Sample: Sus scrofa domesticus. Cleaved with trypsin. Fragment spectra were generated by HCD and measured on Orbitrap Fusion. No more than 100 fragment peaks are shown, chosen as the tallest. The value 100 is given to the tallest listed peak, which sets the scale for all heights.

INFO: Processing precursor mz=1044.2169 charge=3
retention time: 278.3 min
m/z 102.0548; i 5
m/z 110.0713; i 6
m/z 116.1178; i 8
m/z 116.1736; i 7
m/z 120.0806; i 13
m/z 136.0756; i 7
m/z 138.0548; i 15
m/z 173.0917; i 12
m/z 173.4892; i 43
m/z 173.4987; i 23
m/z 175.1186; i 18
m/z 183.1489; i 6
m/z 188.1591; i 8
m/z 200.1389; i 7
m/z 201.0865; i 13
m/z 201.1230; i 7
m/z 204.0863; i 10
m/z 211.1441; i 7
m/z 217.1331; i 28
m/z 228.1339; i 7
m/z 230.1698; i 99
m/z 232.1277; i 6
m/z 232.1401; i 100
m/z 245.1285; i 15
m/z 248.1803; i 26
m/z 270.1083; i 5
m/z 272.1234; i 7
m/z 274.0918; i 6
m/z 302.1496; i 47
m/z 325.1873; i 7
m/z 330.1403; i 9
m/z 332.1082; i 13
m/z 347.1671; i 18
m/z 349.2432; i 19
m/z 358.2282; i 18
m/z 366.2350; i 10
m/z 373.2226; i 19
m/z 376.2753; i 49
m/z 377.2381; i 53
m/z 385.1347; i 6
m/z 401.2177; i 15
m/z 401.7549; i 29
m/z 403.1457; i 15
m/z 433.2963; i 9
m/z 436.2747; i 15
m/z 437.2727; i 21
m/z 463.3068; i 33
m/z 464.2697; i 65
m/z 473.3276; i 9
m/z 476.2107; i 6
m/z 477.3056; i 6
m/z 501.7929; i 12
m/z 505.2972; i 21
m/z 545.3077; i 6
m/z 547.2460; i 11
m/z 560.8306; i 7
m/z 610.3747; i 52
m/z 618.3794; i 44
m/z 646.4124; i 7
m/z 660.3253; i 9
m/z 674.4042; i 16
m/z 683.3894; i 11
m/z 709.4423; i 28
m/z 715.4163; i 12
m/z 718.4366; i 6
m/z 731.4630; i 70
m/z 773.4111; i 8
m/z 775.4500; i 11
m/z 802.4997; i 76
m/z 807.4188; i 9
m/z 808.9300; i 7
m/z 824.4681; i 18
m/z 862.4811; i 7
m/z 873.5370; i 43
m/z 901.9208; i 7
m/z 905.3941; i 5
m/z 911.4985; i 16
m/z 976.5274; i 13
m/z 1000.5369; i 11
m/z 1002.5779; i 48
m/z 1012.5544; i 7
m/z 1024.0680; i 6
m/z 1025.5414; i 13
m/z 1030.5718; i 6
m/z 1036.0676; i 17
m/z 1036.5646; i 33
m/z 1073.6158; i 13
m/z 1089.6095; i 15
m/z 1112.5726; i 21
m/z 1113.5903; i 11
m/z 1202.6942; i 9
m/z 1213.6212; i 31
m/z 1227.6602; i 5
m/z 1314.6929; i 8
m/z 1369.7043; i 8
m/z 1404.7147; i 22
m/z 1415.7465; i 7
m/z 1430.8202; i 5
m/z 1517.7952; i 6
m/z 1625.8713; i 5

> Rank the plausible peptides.
(+229.16)-QFLLAAEATDDIPFGVTSNSDVFSK(+229.16)
Assignment confidence: 99%

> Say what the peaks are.
y1 at 376.2753; y2 at 463.3068; y3 at 610.3747; y4 at 709.4423; y5 at 824.4681; y6 at 911.4985; y7 at 1025.5414; y8 at 1112.5726; y9 at 1213.6212; y11 at 1369.7043; y13++ at 807.4188; b1 at 358.2282; b2 at 505.2972; b3 at 618.3794; b4 at 731.4630; b5 at 802.4997; b6 at 873.5370; b7 at 1002.5779; b8 at 1073.6158; b11 at 1404.7147; b12 at 1517.7952; a2 at 477.3056; int. AAE at 272.1234; int. PFG at 302.1496; int. TDD at 332.1082; int. PFGV at 401.2177; int. ATDD at 403.1457; imm. E at 102.0548; imm. F at 120.0806; cleaved tag at 230.1698

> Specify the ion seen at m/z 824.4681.
For m/z 824.4681, the assignment is y5: the last 5 residues (DVFSK), charge 1+.